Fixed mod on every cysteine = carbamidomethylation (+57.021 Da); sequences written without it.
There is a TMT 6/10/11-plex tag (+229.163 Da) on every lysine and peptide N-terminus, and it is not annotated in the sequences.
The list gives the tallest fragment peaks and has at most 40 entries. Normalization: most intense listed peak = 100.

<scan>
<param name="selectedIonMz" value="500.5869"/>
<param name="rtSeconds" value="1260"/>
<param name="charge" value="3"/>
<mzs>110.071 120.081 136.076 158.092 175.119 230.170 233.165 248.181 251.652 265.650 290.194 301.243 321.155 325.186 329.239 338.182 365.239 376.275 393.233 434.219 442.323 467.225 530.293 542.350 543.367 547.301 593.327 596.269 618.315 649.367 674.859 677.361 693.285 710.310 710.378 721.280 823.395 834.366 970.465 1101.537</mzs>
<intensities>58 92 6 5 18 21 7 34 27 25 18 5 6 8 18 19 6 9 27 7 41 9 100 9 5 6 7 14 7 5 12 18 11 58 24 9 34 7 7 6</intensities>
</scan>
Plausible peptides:
1. YHFLNEEYR [almost certain, 99%]
Mods: only the fixed ones
Calculated mass: 1498.7408 Da
Precursor mass error: -1.3 ppm
Share of listed intensity explained: 67%
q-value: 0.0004
Species: Homo sapiens
Observed mass: 1498.739 Da
Order not shown by the fragments: none
Ions assigned:
110.07	immonium H
120.08	immonium F
136.08	immonium Y
158.09	y1-NH3
175.12	y1
230.17	intact tag
265.65	b2++
321.16	y2-NH3
338.18	y2
365.24	a1
393.23	b1
467.23	y3
530.29	b2
596.27	y4
649.37	a3
677.36	b3
693.29	y5-NH3
710.31	y5
823.40	y6
970.47	y7

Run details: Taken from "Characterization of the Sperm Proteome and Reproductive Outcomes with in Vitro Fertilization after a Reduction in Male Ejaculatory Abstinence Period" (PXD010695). Species of origin: Homo sapiens. The protease used was trypsin. The fragmentation method was HCD, and the measurements were made on Orbitrap Fusion.